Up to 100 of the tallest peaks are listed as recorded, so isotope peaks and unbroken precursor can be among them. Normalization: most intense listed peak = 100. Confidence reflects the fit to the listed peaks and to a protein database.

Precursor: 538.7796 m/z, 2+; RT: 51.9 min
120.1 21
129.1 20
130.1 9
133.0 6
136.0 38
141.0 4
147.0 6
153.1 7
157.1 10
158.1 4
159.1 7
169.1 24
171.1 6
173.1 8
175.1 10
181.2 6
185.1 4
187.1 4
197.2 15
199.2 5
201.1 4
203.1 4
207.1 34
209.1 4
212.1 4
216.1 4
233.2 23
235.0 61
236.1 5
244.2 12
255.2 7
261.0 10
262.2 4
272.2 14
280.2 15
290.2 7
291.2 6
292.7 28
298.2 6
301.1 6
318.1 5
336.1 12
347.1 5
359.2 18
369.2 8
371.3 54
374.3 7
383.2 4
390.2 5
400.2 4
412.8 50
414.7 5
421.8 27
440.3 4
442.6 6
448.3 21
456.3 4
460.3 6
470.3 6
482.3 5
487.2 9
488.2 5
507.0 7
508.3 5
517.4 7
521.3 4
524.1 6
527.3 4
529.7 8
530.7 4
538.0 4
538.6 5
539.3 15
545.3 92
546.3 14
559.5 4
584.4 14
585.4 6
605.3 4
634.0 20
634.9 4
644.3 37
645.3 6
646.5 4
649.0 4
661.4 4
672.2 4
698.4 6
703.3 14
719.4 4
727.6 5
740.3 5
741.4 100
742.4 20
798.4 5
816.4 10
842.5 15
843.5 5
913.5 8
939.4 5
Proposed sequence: YATPVWSPR
Chance of being right: 99%
PTMs: none | Theoretical neutral mass: 1075.5451 Da | Precursor error: -0.4 ppm | Matched intensity: 51% | Cleavages seen: 8 of 8 | Neutral mass: 1075.545 Da
Marked peaks: y1-H2O (157.1), immonium W (159.1), y1 (175.1), a2 (207.1), b2 (235.0), y2-NH3 (255.2), y2 (272.2), b3-H2O (318.1), b3 (336.1), y3 (359.2), y6++ (371.3), y7-H2O++ (412.8), y7++ (421.8), y8-H2O++ (448.3), y4-H2O (527.3), y4 (545.3), y4 isotope (546.3), y5 (644.3), y5 isotope (645.3), y6 (741.4), y6 isotope (742.4), y7 (842.5), y7 isotope (843.5), y8 (913.5)

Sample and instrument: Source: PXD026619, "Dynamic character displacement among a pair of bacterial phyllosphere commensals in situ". The study covers Rhizobium sp. Leaf68 and Sphingomonas sp. Leaf257. Digested with trypsin. Acquired on Orbitrap Fusion with HCD. Fragment m/z values are accurate only to about 0.5.